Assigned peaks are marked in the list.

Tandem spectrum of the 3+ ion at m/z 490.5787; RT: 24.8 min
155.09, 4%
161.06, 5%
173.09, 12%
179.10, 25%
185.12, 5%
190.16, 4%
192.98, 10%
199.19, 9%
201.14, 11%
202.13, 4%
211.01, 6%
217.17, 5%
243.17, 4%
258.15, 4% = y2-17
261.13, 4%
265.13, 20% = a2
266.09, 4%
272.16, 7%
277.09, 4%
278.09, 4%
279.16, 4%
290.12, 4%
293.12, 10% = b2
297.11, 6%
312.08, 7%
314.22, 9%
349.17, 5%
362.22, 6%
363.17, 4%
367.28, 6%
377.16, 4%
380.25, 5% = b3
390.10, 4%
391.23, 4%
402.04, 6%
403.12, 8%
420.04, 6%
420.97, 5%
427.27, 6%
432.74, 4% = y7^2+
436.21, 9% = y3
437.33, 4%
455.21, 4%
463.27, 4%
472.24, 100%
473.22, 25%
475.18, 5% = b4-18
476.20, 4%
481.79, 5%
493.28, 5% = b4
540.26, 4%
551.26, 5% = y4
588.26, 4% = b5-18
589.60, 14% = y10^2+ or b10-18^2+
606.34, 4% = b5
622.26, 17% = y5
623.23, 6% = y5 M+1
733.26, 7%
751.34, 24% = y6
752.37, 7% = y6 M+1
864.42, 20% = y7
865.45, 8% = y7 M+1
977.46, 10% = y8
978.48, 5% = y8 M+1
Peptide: YESLLLEADC(+58.01)KK (high)
Elemental formula: C64H104N14O23S
Calculated monoisotopic mass: 1468.7119 Da
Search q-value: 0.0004
Protein: Fucose mutarotase (Fuom, Q8R2K1)
Protein positions: 98-109
Order not fixed by the main ion series: Y1-E2, C10-K12

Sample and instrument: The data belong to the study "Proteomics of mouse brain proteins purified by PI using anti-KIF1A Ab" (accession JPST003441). Species: Mus musculus. Mouse brain lysate immunoprecipitated with anti-KIF1A antibody on Protein G beads, eluted, digested and analysed by LC-MS/MS on an Orbitrap Fusion Lumos. The sample: material: brain; treatment: pull-down with anti-KIF1A antibody. The peptides result from digestion with trypsin. Which instrument and fragmentation? Orbitrap Fusion Lumos and HCD. Fragment masses are of low resolution, good to about 0.5 m/z.